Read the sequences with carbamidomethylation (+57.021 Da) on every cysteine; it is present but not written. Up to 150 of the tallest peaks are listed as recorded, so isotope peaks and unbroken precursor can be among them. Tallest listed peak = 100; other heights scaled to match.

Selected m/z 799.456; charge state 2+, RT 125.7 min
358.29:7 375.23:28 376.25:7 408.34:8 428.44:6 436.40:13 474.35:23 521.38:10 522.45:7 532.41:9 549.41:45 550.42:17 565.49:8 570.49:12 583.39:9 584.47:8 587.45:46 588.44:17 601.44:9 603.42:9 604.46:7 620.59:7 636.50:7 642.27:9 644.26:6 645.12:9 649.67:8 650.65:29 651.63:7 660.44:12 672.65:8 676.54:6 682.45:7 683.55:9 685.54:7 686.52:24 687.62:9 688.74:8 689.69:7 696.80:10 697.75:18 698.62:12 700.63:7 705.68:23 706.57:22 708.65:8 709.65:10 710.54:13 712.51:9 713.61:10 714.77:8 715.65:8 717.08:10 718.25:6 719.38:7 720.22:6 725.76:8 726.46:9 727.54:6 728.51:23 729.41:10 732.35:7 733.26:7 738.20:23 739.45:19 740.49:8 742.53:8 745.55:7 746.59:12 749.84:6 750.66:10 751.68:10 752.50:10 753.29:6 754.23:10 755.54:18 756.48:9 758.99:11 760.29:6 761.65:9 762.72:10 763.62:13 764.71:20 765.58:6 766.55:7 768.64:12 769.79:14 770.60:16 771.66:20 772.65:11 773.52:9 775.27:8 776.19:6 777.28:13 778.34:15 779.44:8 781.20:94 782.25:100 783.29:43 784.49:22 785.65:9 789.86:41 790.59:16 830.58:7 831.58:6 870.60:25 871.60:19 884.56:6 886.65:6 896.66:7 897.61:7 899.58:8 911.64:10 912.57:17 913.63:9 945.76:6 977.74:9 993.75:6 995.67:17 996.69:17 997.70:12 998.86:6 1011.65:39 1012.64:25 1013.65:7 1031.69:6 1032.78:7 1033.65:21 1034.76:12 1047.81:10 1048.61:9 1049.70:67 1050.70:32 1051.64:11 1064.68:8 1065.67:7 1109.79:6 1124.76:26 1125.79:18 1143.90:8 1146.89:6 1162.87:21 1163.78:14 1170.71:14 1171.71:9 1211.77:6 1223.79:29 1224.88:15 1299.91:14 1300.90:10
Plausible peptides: not identified
Measured neutral mass: 1596.897 Da

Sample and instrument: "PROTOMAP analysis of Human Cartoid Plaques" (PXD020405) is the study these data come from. The sample analysed here came from Homo sapiens. Sample details: material: carotid atherosclerotic plaque tissue; clinical group: carotid atherosclerosis; method: SDS-PAGE in-gel tryptic digest, label-free LC-MS/MS; fraction: gel band 1. Enzymatic digestion was performed using trypsin. Fragmentation mode: CID. The fragment scans are low resolution (about ±0.5 m/z).